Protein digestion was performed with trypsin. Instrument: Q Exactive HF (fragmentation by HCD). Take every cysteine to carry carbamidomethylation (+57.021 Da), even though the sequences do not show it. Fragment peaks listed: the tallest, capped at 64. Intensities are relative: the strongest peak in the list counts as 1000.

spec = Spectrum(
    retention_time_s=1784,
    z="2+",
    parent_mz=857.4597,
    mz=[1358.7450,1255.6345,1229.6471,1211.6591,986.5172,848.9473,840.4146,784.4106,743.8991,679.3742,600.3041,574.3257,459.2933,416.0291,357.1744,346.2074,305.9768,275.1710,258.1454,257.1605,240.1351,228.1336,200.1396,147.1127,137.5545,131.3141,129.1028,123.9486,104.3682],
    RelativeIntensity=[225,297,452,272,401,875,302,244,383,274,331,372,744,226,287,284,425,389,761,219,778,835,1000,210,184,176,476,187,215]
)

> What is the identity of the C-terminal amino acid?
Lysine, written K.

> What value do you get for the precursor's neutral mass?
Result 1712.905 Da; calc: (m/z − 1.00728) × 2.

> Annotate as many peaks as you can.
129.10 is y1-H2O | 147.11 is y1 | 200.14 is a2 | 228.13 is b2 | 257.16 is y2-H2O | 258.15 is y2-NH3 | 275.17 is y2 | 346.21 is y3 | 357.17 is b3 | 459.29 is y4 | 574.33 is y5 | 600.30 is b5 | 679.37 is y12²⁺ | 743.90 is y13²⁺ | 784.41 is b14²⁺ | 848.95 is prec-NH3²⁺ | 986.52 is y9 | 1211.66 is y11-H2O | 1229.65 is y11 | 1255.63 is b11

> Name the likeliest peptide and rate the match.
#1 NLEKDKNNALDLAQK: very high, 99%

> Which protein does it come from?
Nuclease SbcCD subunit C (sbcC, Q18AP3), residues 226 to 240.